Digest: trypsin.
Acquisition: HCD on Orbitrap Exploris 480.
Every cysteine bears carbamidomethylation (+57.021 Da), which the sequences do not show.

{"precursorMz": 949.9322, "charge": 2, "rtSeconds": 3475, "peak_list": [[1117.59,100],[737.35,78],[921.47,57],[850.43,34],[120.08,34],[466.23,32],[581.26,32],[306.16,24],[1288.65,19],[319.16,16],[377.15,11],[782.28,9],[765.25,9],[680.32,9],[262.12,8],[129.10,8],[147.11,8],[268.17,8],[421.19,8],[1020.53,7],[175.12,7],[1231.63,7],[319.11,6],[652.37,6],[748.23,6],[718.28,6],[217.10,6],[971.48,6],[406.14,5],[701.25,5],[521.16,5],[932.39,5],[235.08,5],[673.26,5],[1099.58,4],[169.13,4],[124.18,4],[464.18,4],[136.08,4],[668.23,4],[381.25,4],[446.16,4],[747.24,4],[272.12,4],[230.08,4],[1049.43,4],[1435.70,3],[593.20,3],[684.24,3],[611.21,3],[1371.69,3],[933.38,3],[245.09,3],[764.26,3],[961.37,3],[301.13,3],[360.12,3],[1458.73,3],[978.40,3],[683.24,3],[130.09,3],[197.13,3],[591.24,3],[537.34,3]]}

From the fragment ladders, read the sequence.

Charge 2+ and m/z 949.9322 put the neutral mass of the precursor at 1897.850 Da.

The y ladder begins at 19.018 (water plus a proton) and is read from the C-terminus:
y1 147.11: +128.09 = K
y3 319.16: +172.05 = a gap consistent with D + G
y4 466.23: +147.07 = F
y5 581.26: +115.03 = D
y6 680.32: +99.06 = V
y7 737.35: +57.03 = G
y8 850.43: +113.08 = L/I
y9 921.47: +71.04 = A
y10 1020.53: +99.06 = V
y11 1117.59: +97.06 = P
y12 1231.63: +114.04 = N
y13 1288.65: +57.02 = G
y14 1435.70: +147.05 = M(+15.99)
What remains between the final y ion and the whole peptide (MH+)? 463.16 = an unassigned stretch

b-ion ladder, read starting at the N-terminus, from a single proton (1.007):
b2 262.12: +261.11 = a gap consistent with F + N
b3 377.15: +115.03 = D
b4 464.18: +87.03 = S
b5 611.21: +147.03 = M(+15.99)
b6 668.23: +57.02 = G
b7 782.28: +114.05 = N
b9 978.40: +196.12 = a gap consistent with P + V
b10 1049.43: +71.03 = A

Partial sequence: [261.11 Da]DSM(ox)GNPVALGVDF[172.05 Da]K. L = Leu or Ile.

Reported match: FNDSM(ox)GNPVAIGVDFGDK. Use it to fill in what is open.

- FN: calculated 261.111, observed 261.11
- GD: calculated 172.048, observed 172.05
Calculated mass 1897.852 Da; observed 1897.850 Da.

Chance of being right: 0.99
Fragment assignments: y11 1117.59, y7 737.35, y9 921.47, y8 850.43, imm F 120.08, y4 466.23, y5 581.26, y13 1288.65, y3 319.16, b3 377.15, b7 782.28, b7-NH3 765.25, y6 680.32, b2 262.12, y1-H2O 129.10, y1 147.11, int(PVA) 268.17, y10 1020.53, y12 1231.63, int(M(ox)GN) 319.11, b7-CH4SO 718.28, int(SM(ox)GN) 406.14, int(SM(ox)) 235.08, y11-H2O 1099.58, int(PV-CO) 169.13, b4 464.18, b6 668.23, int(PVAI) 381.25, int(GVD) 272.12, int(ND) 230.08, b10 1049.43, y14 1435.70, b5-H2O 593.20, b5 611.21, y14-CH4SO 1371.69, b2-NH3 245.09, b7-H2O 764.26, b9-NH3 961.37, b3-NH3 360.12, b9 978.40, y1-NH3 130.09, int(PV) 197.13, int(PVAIGV) 537.34